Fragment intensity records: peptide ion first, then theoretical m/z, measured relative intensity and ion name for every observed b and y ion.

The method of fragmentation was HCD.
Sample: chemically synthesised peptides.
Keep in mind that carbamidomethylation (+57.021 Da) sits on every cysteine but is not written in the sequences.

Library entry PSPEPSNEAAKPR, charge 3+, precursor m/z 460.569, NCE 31
(175.119,1.0) (y1)
(185.092,28.5) (b2)
(200.637,0.3) (y3^2+)
(236.156,0.8) (y4^2+)
(271.674,3.4) (y5^2+)
(272.172,9.9) (y2)
(282.145,0.1) (b3)
(336.195,0.8) (y6^2+)
(393.217,4.0) (y7^2+)
(400.267,4.2) (y3)
(411.187,6.0) (b4)
(436.733,3.9) (y8^2+)
(471.304,10.8) (y4)
(485.259,100.0) (y9^2+)
(542.341,9.6) (y5)
(549.781,6.9) (y10^2+)
(554.767,0.2) (b11^2+)
(595.272,0.8) (b6)
(598.307,30.7) (y11^2+)
(641.823,11.8) (y12^2+)
(671.383,2.9) (y6)
(709.315,1.3) (b7)
(785.426,2.5) (y7)
(838.358,0.7) (b8)
(872.458,2.4) (y8)
(909.395,0.2) (b9)
(969.511,15.2) (y9)
(1098.554,1.1) (y10)

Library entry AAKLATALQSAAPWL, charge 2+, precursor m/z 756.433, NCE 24
(132.102,0.3) (y1)
(143.081,0.1) (b2)
(271.176,0.8) (b3)
(318.181,6.1) (y2)
(384.261,2.1) (b4)
(415.234,100.0) (y3)
(434.766,0.4) (b9^2+)
(455.298,5.1) (b5)
(478.282,0.8) (b10^2+)
(486.271,10.8) (y4)
(513.801,1.2) (b11^2+)
(549.319,2.5) (b12^2+)
(556.345,3.0) (b6)
(557.308,0.8) (y5)
(597.846,3.4) (b13^2+)
(627.382,4.2) (b7)
(644.340,2.6) (y6)
(685.396,0.3) (y13^2+)
(690.885,3.6) (b14^2+)
(720.914,0.1) (y14^2+)
(740.466,4.8) (b8)
(772.399,3.2) (y7)
(868.525,3.9) (b9)
(885.483,1.8) (y8)
(955.557,2.8) (b10)
(1026.594,4.9) (b11)
(1057.568,0.8) (y10)
(1097.631,33.3) (b12)
(1128.605,0.3) (y11)
(1194.684,0.4) (b13)
(1241.689,0.2) (y12)
(1369.784,0.1) (y13)
(1380.763,0.3) (b14)

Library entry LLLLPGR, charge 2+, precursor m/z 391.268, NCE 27
(175.119,4.0) (y1)
(221.642,0.6) (y4^2+)
(227.175,33.8) (b2)
(232.140,0.5) (y2)
(329.193,32.9) (y3)
(334.726,0.7) (y6^2+)
(340.259,7.7) (b3)
(442.277,26.9) (y4)
(453.344,0.2) (b4)
(555.361,100.0) (y5)
(668.445,13.3) (y6)

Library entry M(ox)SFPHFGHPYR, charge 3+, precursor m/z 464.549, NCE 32
(175.119,25.9) (y1)
(218.121,30.0) (y3^2+)
(235.075,17.7) (b2)
(286.651,8.7) (y4^2+)
(308.631,0.8) (b5^2+)
(315.161,5.0) (y5^2+)
(338.182,15.0) (y2)
(382.143,9.4) (b3)
(388.696,16.9) (y6^2+)
(410.676,8.3) (b7^2+)
(435.235,100.0) (y3)
(457.225,88.5) (y7^2+)
(479.205,10.5) (b8^2+)
(505.751,85.7) (y8^2+)
(572.294,12.9) (y4)
(579.286,5.0) (y9^2+)
(616.255,2.4) (b5)
(622.802,4.3) (y10^2+)
(629.315,60.3) (y5)
(776.384,87.1) (y6)
(820.345,3.0) (b7)
(913.443,19.0) (y7)
(1010.495,6.3) (y8)

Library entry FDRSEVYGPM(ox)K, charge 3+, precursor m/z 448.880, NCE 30
(147.113,14.1) (y1)
(196.104,4.2) (y3^2+)
(224.615,5.1) (y4^2+)
(253.622,1.1) (b4^2+)
(263.103,3.8) (b2)
(294.148,14.6) (y2)
(306.147,10.8) (y5^2+)
(318.143,14.8) (b5^2+)
(367.677,2.9) (b6^2+)
(391.201,29.6) (y3)
(419.204,4.1) (b3)
(448.222,71.6) (y4)
(463.718,1.0) (y8^2+)
(506.236,5.2) (b4)
(541.769,2.8) (y9^2+)
(599.282,11.6) (y10^2+)
(599.763,6.0) (b10^2+)
(611.286,42.2) (y5)
(635.278,100.0) (b5)
(710.354,4.4) (y6)
(734.347,47.4) (b6)
(897.410,2.6) (b7)
(954.432,2.4) (b8)

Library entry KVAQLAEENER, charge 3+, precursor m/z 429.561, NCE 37
(175.119,48.5) (y1)
(214.137,4.6) (b4^2+)
(228.171,5.0) (b2)
(299.208,10.3) (b3)
(304.162,15.9) (y2)
(418.204,46.0) (y3)
(427.266,41.3) (b4)
(540.350,34.4) (b5)
(547.247,65.3) (y4)
(611.388,4.6) (b6)
(676.290,100.0) (y5)
(740.430,1.1) (b7)
(747.327,33.2) (y6)
(860.411,2.7) (y7)

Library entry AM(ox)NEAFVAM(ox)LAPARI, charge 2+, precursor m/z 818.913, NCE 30
(219.080,20.5) (b2)
(288.203,4.9) (y2)
(333.123,13.7) (b3)
(456.293,100.0) (y4)
(462.165,21.5) (b4)
(527.330,31.6) (y5)
(533.202,11.2) (b5)
(640.414,15.8) (y6)
(680.271,9.3) (b6)
(779.339,7.0) (b7)
(787.449,22.6) (y7)
(850.376,4.7) (b8)
(858.487,54.5) (y8)
(957.555,38.5) (y9)
(997.412,2.3) (b9)
(1104.623,42.3) (y10)
(1110.496,2.1) (b10)
(1175.661,37.8) (y11)
(1181.533,3.4) (b11)
(1304.703,8.5) (y12)
(1418.746,16.1) (y13)

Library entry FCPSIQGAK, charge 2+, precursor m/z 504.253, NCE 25
(147.113,1.0) (y1)
(218.150,0.2) (y2)
(275.171,0.6) (y3)
(308.106,38.9) (b2)
(350.703,7.6) (y7^2+)
(403.230,1.1) (y4)
(430.718,7.4) (y8^2+)
(516.314,0.9) (y5)
(603.346,1.5) (y6)
(700.399,100.0) (y7)
(860.429,1.2) (y8)

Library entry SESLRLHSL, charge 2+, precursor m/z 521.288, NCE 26
(110.071,9.3) (Imm-H)
(132.102,10.2) (y1)
(217.082,33.5) (b2)
(219.134,49.1) (y2)
(304.114,8.0) (b3)
(356.193,16.5) (y3)
(412.225,81.3) (b7^2+)
(413.251,27.6) (y7^2+)
(455.741,100.0) (b8^2+)
(469.277,7.7) (y4)
(477.772,9.6) (y8^2+)
(573.299,13.3) (b5)
(625.378,11.9) (y5)
(686.383,25.6) (b6)
(738.462,11.0) (y6)
(823.442,63.9) (b7)
(825.494,71.0) (y7)
(910.474,3.0) (b8)

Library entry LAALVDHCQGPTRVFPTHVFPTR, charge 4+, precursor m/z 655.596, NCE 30
(175.119,14.7) (y1)
(185.128,100.0) (b2)
(187.113,1.4) (y3^2+)
(256.166,98.2) (b3)
(260.648,1.9) (y4^2+)
(276.167,1.8) (y2)
(310.182,1.6) (y5^2+)
(369.250,19.2) (b4)
(373.219,45.5) (y3)
(378.711,29.2) (y6^2+)
(429.235,1.3) (y7^2+)
(468.318,3.7) (b5)
(477.761,11.5) (y8^2+)
(520.288,99.9) (y4)
(537.963,1.5) (y14^3+)
(551.296,1.2) (y9^2+)
(555.956,1.9) (b15^3+)
(580.650,1.9) (y15^3+)
(583.345,2.7) (b6)
(619.356,74.4) (y5)
(632.311,2.5) (b12^2+)
(633.993,11.9) (y16^3+)
(667.676,18.4) (b18^3+)
(678.880,1.5) (y11^2+)
(679.679,56.4) (y17^3+)
(700.698,8.6) (b19^3+)
(710.362,3.1) (b13^2+)
(718.022,77.3) (y18^3+)
(720.404,2.2) (b7)
(749.721,2.4) (b20^3+)
(751.044,83.7) (y19^3+)
(756.415,12.0) (y6)
(759.896,4.1) (b14^2+)
(777.931,6.8) (y13^2+)
(788.739,39.9) (y20^3+)
(806.441,20.7) (y14^2+)
(812.418,91.3) (y21^3+)
(833.430,13.2) (b15^2+)
(836.097,42.2) (y22^3+)
(857.463,4.1) (y7)
(870.471,13.3) (y15^2+)
(932.480,32.3) (b17^2+)
(950.486,23.4) (y16^2+)
(954.516,12.2) (y8)
(1001.010,4.8) (b18^2+)
(1019.015,7.5) (y17^2+)
(1076.529,10.1) (y18^2+)
(1101.584,2.0) (y9)
(1126.063,5.4) (y19^2+)

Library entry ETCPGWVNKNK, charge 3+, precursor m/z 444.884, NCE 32
(147.113,13.7) (y1)
(231.098,3.3) (b2)
(252.150,1.1) (y4^2+)
(261.156,22.9) (y2)
(301.685,4.2) (y5^2+)
(389.251,9.1) (y3)
(391.128,1.2) (b3)
(394.724,5.6) (y6^2+)
(423.235,18.5) (y7^2+)
(471.761,100.0) (y8^2+)
(503.294,32.5) (y4)
(551.777,12.0) (y9^2+)
(602.362,30.8) (y5)
(788.441,16.6) (y6)
(845.463,31.3) (y7)
(942.516,8.1) (y8)

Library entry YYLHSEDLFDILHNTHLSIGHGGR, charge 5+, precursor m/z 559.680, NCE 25
(175.119,2.7) (y1)
(213.614,3.3) (y4^2+)
(242.125,3.9) (y5^2+)
(289.162,5.4) (y3)
(298.667,2.0) (y6^2+)
(327.134,13.6) (b2)
(342.183,4.9) (y7^2+)
(383.535,2.5) (y11^3+)
(397.179,2.9) (b6^2+)
(398.725,11.7) (y8^2+)
(426.221,5.1) (y4)
(429.222,20.1) (y12^3+)
(454.693,11.1) (b7^2+)
(466.916,27.5) (y13^3+)
(467.254,25.0) (y9^2+)
(483.242,13.8) (y5)
(504.611,32.1) (y14^3+)
(511.235,6.1) (b8^2+)
(517.778,4.4) (y10^2+)
(542.953,100.0) (y15^3+)
(574.800,12.9) (y11^2+)
(577.277,3.9) (b4)
(584.769,2.6) (b9^2+)
(591.976,65.0) (y16^3+)
(596.326,7.8) (y6)
(629.671,8.7) (y17^3+)
(642.283,10.3) (b10^2+)
(643.329,21.6) (y12^2+)
(668.013,10.2) (y18^3+)
(683.358,13.4) (y7)
(699.871,8.8) (y13^2+)
(711.027,3.9) (y19^3+)
(740.038,12.9) (y20^3+)
(785.724,4.0) (y21^3+)
(790.390,2.5) (b20^3+)
(793.352,2.5) (b6)
(796.442,4.2) (y8)
(813.927,4.8) (y15^2+)
(908.378,15.7) (b7)
(1021.463,17.2) (b8)
(1283.558,4.0) (b10)